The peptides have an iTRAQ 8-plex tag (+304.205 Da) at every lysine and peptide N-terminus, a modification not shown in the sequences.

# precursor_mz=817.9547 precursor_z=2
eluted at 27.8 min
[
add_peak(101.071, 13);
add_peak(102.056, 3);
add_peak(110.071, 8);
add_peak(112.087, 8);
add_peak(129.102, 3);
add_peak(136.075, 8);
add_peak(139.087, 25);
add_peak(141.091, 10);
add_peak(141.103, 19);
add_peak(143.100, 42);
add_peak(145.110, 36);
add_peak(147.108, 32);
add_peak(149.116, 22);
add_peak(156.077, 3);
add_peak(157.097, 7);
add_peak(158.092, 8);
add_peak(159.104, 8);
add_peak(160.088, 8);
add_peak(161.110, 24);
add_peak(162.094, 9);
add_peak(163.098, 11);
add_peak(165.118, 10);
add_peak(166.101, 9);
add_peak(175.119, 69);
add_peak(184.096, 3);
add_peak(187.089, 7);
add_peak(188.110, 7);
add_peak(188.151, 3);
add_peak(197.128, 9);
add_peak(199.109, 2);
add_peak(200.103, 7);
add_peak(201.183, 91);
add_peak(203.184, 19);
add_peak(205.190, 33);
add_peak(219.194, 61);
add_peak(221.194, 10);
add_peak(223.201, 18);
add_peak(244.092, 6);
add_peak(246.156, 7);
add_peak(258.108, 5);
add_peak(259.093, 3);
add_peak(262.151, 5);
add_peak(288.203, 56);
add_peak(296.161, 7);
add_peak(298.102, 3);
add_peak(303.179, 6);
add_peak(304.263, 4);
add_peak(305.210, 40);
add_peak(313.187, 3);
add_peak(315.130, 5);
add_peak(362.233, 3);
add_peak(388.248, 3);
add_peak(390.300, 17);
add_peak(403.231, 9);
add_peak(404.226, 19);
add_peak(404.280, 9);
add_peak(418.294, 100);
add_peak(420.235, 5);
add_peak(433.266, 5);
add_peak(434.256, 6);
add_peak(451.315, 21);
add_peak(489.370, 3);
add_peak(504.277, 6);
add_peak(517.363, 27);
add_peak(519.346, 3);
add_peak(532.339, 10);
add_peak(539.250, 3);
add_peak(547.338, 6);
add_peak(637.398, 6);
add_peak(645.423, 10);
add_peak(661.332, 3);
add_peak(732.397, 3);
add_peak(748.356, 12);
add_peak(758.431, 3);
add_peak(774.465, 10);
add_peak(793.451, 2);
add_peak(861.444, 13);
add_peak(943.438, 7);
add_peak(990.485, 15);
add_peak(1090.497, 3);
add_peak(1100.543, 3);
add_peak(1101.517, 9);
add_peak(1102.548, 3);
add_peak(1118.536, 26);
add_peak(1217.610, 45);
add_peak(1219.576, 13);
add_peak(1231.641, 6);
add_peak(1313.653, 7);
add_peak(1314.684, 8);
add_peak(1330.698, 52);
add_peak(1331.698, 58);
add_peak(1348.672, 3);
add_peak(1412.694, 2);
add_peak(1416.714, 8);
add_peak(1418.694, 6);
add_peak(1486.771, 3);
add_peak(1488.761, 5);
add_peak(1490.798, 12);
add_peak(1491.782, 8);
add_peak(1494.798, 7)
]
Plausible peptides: {"LVQELSQETGAR": "confident, 99%"}
Mods: only the fixed ones | Elemental formula: C62[13C]7H119N20[15N]O24 | Calculated mass: 1633.8942 Da | Share of listed intensity explained: 32% | Observed mass: 1633.895 Da | Order taken from the database: Q7-E8
Explained peaks: 175.119 (y1), 246.156 (y2), 303.179 (y3), 404.226 (y4), 661.332 (y6), 748.356 (y7), 861.444 (y8), 990.485 (y9), 1118.536 (y10), 1217.610 (y11), 418.294 (b1), 517.363 (b2), 645.423 (b3), 774.465 (b4), 158.092 (y1-17), 1100.543 (y10-18), 1101.517 (y10-17), 390.300 (a1), 489.370 (a2), 101.071 (imm(Q)), 102.056 (imm(E)), 112.087 (imm(R-17)), 305.210 (whole tag)

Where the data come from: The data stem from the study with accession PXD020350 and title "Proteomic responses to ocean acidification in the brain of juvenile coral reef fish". Biological source: Acanthochromis polyacanthus. The sample: material: whole brain; time: juvenile, 5 weeks old; extract: protein, tryptic peptides, SCX fractionated; mixed channels: control and elevated CO2 (short-term, long-term, inter-generational) for sensitive and tolerant parental phenotypes. Enzymatic digestion was performed using trypsin. The instrument in this experiment was Q Exactive HF.